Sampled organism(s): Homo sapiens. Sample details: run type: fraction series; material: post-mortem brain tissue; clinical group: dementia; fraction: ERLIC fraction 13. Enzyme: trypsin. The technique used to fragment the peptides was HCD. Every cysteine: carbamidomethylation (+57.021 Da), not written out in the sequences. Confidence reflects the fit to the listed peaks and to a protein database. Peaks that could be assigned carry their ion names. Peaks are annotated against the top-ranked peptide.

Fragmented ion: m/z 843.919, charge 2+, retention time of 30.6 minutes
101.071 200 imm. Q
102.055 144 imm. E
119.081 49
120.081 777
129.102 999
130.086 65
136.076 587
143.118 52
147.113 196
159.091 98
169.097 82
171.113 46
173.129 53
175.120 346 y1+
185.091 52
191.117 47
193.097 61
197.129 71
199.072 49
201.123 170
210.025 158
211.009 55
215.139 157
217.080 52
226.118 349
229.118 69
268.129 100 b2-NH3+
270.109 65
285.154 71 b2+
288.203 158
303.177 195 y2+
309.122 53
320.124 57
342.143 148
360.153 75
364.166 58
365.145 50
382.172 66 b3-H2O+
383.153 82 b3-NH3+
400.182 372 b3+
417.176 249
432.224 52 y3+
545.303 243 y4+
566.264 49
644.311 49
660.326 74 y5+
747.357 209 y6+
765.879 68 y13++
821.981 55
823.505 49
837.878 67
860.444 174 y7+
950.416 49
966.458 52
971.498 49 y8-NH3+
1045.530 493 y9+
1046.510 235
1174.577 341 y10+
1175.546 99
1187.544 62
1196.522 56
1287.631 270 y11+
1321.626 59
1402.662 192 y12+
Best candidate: [+42.0106]-NKDLEGQLSDLEQR (secure)
Modifications: acetylation on the N-terminus
Molecular formula: C69H115N21O28
Theoretical neutral mass: 1685.8220 Da
Bond coverage: 12 of 13
Protein match: Homer protein homolog 1 (HOMER1, Q86YM7)
Organism: Homo sapiens
Precursor neutral mass: 1685.823 Da
Residues whose order the peaks leave open: G6-Q7